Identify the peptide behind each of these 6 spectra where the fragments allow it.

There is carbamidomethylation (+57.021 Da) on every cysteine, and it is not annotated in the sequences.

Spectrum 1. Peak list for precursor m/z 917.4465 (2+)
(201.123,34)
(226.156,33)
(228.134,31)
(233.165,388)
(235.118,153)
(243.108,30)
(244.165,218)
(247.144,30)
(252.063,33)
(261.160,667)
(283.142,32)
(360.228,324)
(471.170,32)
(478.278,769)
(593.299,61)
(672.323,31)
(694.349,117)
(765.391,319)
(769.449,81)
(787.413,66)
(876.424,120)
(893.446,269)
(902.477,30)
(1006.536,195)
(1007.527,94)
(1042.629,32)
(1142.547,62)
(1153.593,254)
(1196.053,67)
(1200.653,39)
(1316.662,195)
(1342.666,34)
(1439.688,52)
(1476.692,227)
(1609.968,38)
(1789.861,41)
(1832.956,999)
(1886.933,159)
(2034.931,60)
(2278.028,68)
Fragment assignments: no assignments
Matches: unidentified
Neutral mass: 1832.878 Da

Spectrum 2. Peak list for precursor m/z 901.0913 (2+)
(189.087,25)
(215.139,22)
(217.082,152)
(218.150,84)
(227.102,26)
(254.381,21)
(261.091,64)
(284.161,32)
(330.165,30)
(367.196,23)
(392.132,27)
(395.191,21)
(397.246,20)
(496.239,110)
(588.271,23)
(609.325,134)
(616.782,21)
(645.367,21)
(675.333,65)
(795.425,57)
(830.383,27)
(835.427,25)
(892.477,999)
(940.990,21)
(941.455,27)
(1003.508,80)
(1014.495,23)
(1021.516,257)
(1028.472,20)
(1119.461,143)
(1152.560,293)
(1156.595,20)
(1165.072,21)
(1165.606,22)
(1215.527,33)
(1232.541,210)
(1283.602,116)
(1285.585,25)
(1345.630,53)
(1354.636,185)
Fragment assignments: no assignments
Matches: no confident match
Neutral mass: 1800.168 Da

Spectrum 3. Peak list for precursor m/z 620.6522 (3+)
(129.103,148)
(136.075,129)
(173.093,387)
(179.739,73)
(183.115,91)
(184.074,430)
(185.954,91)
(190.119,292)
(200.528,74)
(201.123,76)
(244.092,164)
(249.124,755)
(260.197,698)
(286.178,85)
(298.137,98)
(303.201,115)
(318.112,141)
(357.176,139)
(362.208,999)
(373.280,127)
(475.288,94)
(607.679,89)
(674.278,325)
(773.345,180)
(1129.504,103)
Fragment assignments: no assignments
Matches: not identified
Neutral mass: 1858.935 Da

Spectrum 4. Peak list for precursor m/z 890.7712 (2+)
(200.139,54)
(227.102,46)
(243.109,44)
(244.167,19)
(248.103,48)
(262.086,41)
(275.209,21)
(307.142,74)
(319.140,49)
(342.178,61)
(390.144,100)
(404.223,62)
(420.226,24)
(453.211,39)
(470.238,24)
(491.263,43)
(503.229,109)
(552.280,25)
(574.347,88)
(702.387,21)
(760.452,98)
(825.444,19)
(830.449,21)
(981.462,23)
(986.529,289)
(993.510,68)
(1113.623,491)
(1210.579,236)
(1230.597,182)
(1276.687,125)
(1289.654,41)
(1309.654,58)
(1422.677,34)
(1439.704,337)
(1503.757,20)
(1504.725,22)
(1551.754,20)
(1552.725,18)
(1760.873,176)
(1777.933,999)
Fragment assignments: no assignments
Matches: no peptide assigned
Neutral mass: 1779.528 Da

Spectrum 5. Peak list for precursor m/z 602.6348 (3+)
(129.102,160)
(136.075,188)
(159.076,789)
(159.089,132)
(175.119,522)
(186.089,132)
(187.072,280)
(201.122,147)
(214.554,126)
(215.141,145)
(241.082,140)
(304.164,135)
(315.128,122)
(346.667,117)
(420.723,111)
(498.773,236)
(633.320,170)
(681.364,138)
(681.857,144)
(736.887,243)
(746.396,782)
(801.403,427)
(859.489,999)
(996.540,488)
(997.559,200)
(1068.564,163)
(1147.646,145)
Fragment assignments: no assignments
Matches: unassigned
Neutral mass: 1804.883 Da

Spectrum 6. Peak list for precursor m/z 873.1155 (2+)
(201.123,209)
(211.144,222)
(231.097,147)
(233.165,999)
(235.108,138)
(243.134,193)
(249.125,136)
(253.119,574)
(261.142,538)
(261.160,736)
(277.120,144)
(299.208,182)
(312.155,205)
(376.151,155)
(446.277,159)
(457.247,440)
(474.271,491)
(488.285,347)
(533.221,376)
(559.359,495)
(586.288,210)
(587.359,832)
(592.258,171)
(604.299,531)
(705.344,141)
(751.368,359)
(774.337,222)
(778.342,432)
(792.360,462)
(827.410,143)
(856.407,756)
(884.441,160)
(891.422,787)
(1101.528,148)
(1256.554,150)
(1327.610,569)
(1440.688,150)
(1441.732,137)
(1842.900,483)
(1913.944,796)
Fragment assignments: no assignments
Matches: not identified
Neutral mass: 1744.216 Da

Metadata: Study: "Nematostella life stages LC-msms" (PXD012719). Species: Nematostella vectensis. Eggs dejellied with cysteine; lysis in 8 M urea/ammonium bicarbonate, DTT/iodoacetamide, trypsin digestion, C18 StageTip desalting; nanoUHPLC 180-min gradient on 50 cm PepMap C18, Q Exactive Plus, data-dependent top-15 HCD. Enzymatic digestion was performed using trypsin. Charge deconvolution was applied to those fragments whose charge was readable.